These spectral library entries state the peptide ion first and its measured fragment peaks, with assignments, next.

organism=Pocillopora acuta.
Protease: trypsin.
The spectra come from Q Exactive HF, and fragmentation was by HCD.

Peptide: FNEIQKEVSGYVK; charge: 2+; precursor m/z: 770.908
[
110.072 (28);
116.071 (11);
120.081 (43) <imm(F)>;
129.102 (100) <y1-18>;
130.086 (18) <y1-17>;
136.076 (45) <imm(Y)>;
147.113 (33) <y1>;
173.129 (7);
175.119 (14);
185.165 (6);
201.123 (8);
213.087 (7);
215.138 (10);
240.135 (12);
241.082 (8);
242.150 (7) <internal IQ>;
244.092 (10) <internal NE>;
246.182 (14) <y2>;
251.069 (14);
262.119 (30) <b2>;
304.129 (8);
374.135 (8) <b3-17>;
391.160 (42) <b3>;
504.246 (7) <b4>;
553.298 (16) <y5>;
652.369 (11) <y6>;
697.371 (10) <y12^2>;
762.396 (11) <parent-17^2>;
781.409 (19) <y7>;
889.439 (8) <b7>;
891.472 (8);
892.436 (7);
909.504 (25) <y8>;
1019.542 (7) <y9-18>;
1020.537 (12) <y9-17>;
1037.562 (26) <y9>;
1132.566 (7) <b10>;
1150.652 (11) <y10>;
1151.638 (7);
1279.675 (7)
]
Confidence: 0.90

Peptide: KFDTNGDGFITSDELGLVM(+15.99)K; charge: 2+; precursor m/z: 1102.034
[
169.097 (14);
230.150 (27) <y2-64>;
294.148 (75) <y2>;
299.139 (86);
304.104 (15);
327.133 (34);
329.220 (17) <y3-64>;
380.145 (20);
391.198 (26) <b3>;
393.216 (43) <y3>;
499.322 (24) <y5-64>;
563.326 (33) <y5>;
676.410 (16) <y6>;
773.421 (24);
778.336 (53) <b7>;
849.388 (15) <b16^2>;
982.425 (28) <b9>;
1007.498 (25) <y9>;
1044.554 (34) <y10-64>;
1061.033 (18);
1061.526 (31);
1070.035 (100) <parent-64^2>;
1093.041 (16);
1093.525 (33) <parent-17^2>;
1095.510 (42) <b10>;
1108.557 (43) <y10>;
1157.658 (16);
1196.555 (18) <b11>;
1221.630 (20) <y11>;
1298.667 (38);
1361.735 (25) <y13-64>;
1362.761 (15);
1398.613 (24) <b13>;
1425.723 (28) <y13>;
1516.670 (15);
1527.672 (18) <b14>;
1640.744 (17) <b15>;
1697.762 (16) <b16>;
1810.857 (23) <b17>;
1909.913 (18) <b18>
]
Confidence: 0.99

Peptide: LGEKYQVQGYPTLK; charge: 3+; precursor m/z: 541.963
[
120.081 (10);
129.102 (100) <y1-18>;
130.086 (10) <y1-17>;
136.076 (56) <imm(Y)>;
143.118 (7) <a2>;
147.113 (23) <y1>;
171.113 (23) <b2>;
181.097 (12) <internal PT-18>;
199.108 (8) <internal PT>;
240.134 (13);
260.197 (17) <y2>;
272.172 (11);
294.180 (10);
304.109 (12);
360.190 (8) <b6^2>;
361.243 (11) <y3>;
371.229 (8);
394.719 (10) <y7-18^2>;
440.288 (15) <y4-18>;
458.297 (84) <y4>;
460.220 (8);
478.231 (12) <internal GEKY>;
539.286 (12);
606.287 (12);
621.365 (11) <y5>;
662.869 (10) <y11^2>;
678.382 (61) <y6>;
705.360 (7);
706.348 (8);
719.372 (39) <b6>;
747.387 (9) <y13-17^2>;
755.897 (20) <y13^2>;
788.423 (8) <y7-18>;
789.415 (42) <y7-17>;
806.439 (32) <y7>;
818.440 (14) <b7>;
905.512 (19) <y8>;
1016.536 (9) <y9-17>;
1033.565 (10) <y9>;
1196.627 (17) <y10>
]
Confidence: 0.99